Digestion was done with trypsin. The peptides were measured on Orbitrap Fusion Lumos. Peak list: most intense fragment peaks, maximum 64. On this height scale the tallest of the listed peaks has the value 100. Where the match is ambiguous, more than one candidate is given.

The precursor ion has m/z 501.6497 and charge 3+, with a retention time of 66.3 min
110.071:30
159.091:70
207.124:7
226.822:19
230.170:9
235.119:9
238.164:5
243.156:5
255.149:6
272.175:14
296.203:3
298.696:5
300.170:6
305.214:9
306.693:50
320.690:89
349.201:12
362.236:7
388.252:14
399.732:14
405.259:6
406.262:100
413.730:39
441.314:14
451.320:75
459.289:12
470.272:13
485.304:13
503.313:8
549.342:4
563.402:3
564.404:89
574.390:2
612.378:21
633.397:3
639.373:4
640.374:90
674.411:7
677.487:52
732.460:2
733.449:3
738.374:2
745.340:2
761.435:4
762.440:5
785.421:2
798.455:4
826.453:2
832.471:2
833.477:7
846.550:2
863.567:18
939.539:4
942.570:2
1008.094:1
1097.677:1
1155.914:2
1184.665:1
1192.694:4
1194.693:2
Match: [+304.2071]-TPHWLIK[+304.2071] [high]
Molecular formula: C60[13C]14H117N13[15N]4O15; Precursor error: +0.4 ppm; Observed mass: 1501.927 Da; Residues whose order the peaks leave open: none
Peaks accounted for:
- 451.320: y1
- 564.404: y2
- 677.487: y3
- 863.567: y4
- 1097.677: y6
- 549.342: y6^2+
- 406.262: b1
- 503.313: b2
- 640.374: b3
- 320.690: b3^2+
- 826.453: b4
- 413.730: b4^2+
- 939.539: b5
- 470.272: b5^2+
- 485.304: b2-H2O
- 612.378: a3
- 798.455: a4
- 207.124: internal PH-CO
- 235.119: internal PH
- 272.175: internal WL-CO
- 300.170: internal WL
- 110.071: imm. H
- 159.091: imm. W
- 305.214: cleaved tag